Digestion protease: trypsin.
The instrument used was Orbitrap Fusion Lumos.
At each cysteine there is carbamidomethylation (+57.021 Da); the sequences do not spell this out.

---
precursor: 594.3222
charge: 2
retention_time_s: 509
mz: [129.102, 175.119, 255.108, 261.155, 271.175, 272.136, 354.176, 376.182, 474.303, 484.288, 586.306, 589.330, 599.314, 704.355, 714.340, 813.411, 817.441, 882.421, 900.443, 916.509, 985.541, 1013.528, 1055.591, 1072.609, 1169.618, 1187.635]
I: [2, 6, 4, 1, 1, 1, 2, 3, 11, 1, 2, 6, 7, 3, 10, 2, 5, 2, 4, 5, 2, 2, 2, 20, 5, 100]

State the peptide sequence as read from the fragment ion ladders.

With m/z 594.3222 and charge 2+, the precursor has a neutral mass of 1186.630 Da.

Stepping through the y ions from the C-terminus, beginning from water plus a proton (19.018):
y1 175.119: +156.101 = R
y ion 474.303: +299.184 = a gap, left open
y ion 589.330: +115.027 = D
y ion 704.355: +115.025 = D
y ion 817.441: +113.086 = L/I
y ion 916.509: +99.068 = V
y ion 1072.609: +156.100 = R
Going from the last y ion to the whole peptide (MH+): 115.03 = D

Stepping through the b ions from the N-terminus, beginning from a proton (1.007):
b2 272.136: +271.129 = a gap (could be D + R, in either order)
b4 484.288: +212.152 = a gap (could be L/I + V, in either order)
b5 599.314: +115.026 = D
b6 714.340: +115.026 = D
b7 813.411: +99.071 = V
b8 900.443: +87.032 = S
b9 1013.528: +113.085 = L/I
From: last b ion; to: whole peptide (MH+ - H2O); difference: 156.10 = R

The matched sequence, DRVLDDVSIR, has a theoretical mass of 1186.631 Da. The masses do not tell L from I, so that choice is not read from the ladders.

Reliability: 0.99
Peaks accounted for:
1187.635 precursor
1072.609 y(9)
474.303 y(4)
714.340 b(6)
599.314 b(5)
589.330 y(5)
175.119 y(1)
817.441 y(7)
916.509 y(8)
255.108 b(2)-NH3
900.443 b(8)
704.355 y(6)
1013.528 b(9)
1055.591 y(9)-NH3
354.176 b(3)-NH3
813.411 b(7)
272.136 b(2)
484.288 b(4)
271.175 y(2)-NH3